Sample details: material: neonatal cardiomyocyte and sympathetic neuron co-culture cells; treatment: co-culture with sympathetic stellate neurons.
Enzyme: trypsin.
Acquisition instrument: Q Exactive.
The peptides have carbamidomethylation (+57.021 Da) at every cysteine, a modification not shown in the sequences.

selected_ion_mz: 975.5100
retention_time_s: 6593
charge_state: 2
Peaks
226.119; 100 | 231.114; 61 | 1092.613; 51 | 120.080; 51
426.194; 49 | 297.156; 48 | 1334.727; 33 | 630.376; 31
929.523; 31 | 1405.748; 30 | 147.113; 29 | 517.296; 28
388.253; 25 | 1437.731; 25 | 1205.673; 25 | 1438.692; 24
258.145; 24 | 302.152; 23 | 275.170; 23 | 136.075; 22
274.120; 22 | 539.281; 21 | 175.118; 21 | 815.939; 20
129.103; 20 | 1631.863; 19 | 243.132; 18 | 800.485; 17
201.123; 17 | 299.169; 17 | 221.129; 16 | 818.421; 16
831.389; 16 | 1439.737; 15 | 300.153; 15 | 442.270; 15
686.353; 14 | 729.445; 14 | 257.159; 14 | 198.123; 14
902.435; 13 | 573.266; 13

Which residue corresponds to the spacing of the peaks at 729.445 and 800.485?
Subtraction gives 71.040, which matches the residue mass of alanine (A) (71.037).

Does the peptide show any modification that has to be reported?
No modification to report.

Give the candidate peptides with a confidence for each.
FTAPQAELYEAVLEIQK, probability 0.99

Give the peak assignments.
147.113 y1; 275.170 y2; 388.253 y3; 517.296 y4; 630.376 y5; 729.445 y6; 800.485 y7; 929.523 y8; 1092.613 y9; 1205.673 y10; 1334.727 y11; 1405.748 y12; 815.939 y14++; 129.103 y1-H2O; 257.159 y2-H2O; 258.145 y2-NH3; 231.114 b2-H2O; 302.152 b3-H2O; 221.129 a2; 198.123 PQ-CO internal; 226.119 PQ internal; 243.132 EL internal; 297.156 APQ internal; 300.153 EAV internal; 426.194 PQAE internal; 539.281 PQAEL internal; 120.080 imm. F; 136.075 imm. Y